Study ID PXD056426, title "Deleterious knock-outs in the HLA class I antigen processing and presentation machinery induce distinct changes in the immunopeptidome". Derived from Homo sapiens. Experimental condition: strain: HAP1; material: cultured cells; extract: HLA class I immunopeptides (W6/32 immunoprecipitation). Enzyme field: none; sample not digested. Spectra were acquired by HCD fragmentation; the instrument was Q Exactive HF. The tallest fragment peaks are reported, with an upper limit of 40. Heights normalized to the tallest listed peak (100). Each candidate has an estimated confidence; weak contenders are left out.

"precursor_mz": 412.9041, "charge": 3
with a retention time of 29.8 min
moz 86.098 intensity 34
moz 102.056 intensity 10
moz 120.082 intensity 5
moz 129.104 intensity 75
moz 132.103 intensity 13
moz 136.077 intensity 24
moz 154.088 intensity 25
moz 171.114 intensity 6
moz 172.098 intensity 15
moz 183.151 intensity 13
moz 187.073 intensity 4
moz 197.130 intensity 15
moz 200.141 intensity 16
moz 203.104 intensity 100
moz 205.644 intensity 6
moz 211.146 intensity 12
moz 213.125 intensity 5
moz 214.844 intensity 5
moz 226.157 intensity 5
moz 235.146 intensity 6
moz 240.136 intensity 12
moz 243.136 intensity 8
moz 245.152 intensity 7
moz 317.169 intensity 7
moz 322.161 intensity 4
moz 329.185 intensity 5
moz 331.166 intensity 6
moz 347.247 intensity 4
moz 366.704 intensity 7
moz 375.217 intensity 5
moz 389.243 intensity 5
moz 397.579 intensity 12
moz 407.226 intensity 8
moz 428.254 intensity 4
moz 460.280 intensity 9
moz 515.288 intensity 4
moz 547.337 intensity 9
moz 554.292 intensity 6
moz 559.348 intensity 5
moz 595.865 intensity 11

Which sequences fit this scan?
KEEKYVAKEL
Match probability: 99%

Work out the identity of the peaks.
[(132.103, "y1"), (389.243, "y3"), (460.280, "y4"), (559.348, "y5"), (515.288, "b4"), (243.136, "y2-H2O"), (240.136, "b2-H2O"), (331.166, "b5-NH3 2+"), (407.226, "precursor-NH3 3+"), (329.185, "int. AKE"), (428.254, "int. VAKE"), (86.098, "immonium L/I"), (102.056, "immonium E"), (136.077, "immonium Y")]

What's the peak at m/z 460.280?
Ion: y4. m/z: 460.280. Corresponds to the last 4 residues (AKEL), charge 1+.